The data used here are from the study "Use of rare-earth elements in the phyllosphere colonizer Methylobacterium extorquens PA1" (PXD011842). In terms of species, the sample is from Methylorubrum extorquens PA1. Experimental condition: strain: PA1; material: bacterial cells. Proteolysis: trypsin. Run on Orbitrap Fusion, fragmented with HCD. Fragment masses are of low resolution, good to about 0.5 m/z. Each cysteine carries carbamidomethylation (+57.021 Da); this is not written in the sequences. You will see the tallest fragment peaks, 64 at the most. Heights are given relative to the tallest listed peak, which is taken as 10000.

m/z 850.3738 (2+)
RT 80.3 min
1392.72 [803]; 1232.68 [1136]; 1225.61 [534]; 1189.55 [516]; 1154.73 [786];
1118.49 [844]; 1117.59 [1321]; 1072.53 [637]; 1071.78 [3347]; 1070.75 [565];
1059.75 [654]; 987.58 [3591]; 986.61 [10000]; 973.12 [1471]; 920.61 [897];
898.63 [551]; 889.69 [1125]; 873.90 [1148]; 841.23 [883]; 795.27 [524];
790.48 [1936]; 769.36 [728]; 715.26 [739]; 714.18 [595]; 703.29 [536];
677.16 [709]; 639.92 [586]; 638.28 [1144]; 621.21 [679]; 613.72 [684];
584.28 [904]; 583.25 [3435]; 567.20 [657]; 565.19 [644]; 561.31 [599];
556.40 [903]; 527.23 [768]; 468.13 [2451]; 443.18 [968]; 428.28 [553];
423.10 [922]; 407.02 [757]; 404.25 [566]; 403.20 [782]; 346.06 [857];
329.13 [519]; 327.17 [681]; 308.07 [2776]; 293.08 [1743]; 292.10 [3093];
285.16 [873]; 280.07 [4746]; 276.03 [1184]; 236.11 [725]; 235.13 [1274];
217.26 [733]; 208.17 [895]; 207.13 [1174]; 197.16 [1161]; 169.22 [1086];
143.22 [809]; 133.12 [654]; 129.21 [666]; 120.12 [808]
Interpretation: CFCDMPVSFLNGPR 99%
Modified residues: only the fixed ones; Mass error: +0.8 ppm; Share of listed intensity explained: 51%; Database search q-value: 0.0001; Measured neutral mass: 1698.733 Da; Residues whose order the peaks leave open: C1-F2, S8-F9, G12-R14
Assignments:
| m/z | ion |
|---|---|
| 986.61 | y9 |
| 280.07 | a2 |
| 987.58 | y9 13C |
| 583.25 | b4 |
| 308.07 | b2 |
| 468.13 | b3 |
| 790.48 | y7 |
| 1117.59 | y10 |
| 1232.68 | y11 |
| 889.69 | y8 |
| 443.18 | y4 |
| 584.28 | b4 13C |
| 556.40 | y5 |
| 841.23 | precursor-H2O(2+) |
| 1118.49 | y10 13C |
| 120.12 | F immonium |
| 1392.72 | y12 |
| 133.12 | a1 |
| 565.19 | b4-H2O |
| 714.18 | b5 |
| 329.13 | y3 |